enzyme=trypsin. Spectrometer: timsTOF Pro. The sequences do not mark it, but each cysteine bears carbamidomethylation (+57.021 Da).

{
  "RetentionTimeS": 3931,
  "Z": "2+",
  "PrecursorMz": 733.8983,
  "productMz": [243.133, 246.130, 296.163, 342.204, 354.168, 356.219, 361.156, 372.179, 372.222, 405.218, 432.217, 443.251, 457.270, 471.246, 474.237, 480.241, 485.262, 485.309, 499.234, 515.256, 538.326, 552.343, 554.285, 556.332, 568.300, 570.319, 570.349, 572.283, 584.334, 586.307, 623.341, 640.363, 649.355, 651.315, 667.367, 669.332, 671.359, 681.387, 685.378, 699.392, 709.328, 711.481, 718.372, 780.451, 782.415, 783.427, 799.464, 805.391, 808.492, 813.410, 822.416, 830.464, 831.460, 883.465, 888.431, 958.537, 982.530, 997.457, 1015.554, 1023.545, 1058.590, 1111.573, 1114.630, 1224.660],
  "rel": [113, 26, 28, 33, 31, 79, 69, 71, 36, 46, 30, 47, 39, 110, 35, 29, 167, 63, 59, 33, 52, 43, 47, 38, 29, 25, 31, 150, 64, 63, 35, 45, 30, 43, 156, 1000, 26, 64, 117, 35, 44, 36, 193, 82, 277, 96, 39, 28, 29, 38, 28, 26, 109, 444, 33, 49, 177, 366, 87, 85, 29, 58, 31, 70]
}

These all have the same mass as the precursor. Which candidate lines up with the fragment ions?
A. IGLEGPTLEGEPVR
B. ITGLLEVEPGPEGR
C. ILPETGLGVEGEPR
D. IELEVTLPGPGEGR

Final answer: D, IELEVTLPGPGEGR. The counts of b and y ions that match are 0 for A, 1 for B, 1 for C and 13 for D.

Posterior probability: 99%
Interpreted peaks:
m/z 243.133: b2
m/z 342.204: int. LEV
m/z 354.168: int. ELE-H2O
m/z 356.219: b3
m/z 372.179: int. ELE
m/z 443.251: int. LEVT
m/z 471.246: int. ELEV
m/z 485.262: b4
m/z 515.256: y5
m/z 556.332: a5
m/z 572.283: y6
m/z 584.334: b5
m/z 651.315: y7-H2O
m/z 667.367: b6-H2O
m/z 669.332: y7
m/z 685.378: b6
m/z 780.451: b7-H2O
m/z 782.415: y8
m/z 883.465: y9
m/z 982.530: y10
m/z 1111.573: y11
m/z 1224.660: y12